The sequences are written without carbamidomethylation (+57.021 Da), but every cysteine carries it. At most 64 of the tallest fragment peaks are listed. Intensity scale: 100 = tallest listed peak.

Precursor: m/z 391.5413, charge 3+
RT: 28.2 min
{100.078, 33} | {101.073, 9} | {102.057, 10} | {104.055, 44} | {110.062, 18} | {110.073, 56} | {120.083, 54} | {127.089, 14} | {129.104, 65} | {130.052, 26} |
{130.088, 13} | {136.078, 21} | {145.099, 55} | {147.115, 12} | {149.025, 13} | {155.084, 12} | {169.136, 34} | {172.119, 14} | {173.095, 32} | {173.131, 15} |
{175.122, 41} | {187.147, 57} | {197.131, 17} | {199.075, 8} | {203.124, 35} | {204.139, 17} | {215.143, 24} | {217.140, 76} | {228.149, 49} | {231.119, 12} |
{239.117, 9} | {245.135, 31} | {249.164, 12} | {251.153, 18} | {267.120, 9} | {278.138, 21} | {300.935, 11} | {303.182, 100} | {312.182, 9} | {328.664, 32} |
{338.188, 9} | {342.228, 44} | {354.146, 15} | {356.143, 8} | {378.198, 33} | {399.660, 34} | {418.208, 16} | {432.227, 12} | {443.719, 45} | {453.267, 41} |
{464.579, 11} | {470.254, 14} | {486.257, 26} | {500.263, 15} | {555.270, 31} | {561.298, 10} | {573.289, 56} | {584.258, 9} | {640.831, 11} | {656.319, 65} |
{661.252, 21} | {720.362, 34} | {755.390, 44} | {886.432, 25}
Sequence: ATIMVTHDQR at M+1 90%
Modifications: none
Monoisotopic mass: 1170.5815 Da
Bond coverage: 8 of 9
Peak assignments:
ion	m/z
imm. Q	101.073
imm. M	104.055
imm. H	110.073
a2	145.099
b2-H2O	155.084
b2	173.095
y1	175.122
y4^2	278.138
y2	303.182
y5^2	328.664
internal VTH	338.188
internal THD	354.146
y6^2	378.198
y3	418.208
y7^2	443.719
y8^2	500.263
y4	555.270
y5	656.319
y6	755.390
y7	886.432

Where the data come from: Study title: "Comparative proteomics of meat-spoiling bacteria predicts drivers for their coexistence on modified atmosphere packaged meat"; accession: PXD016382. Peptides were produced with trypsin as the protease. The mass spectrometer used was Q Exactive HF-X, with HCD as the fragmentation method.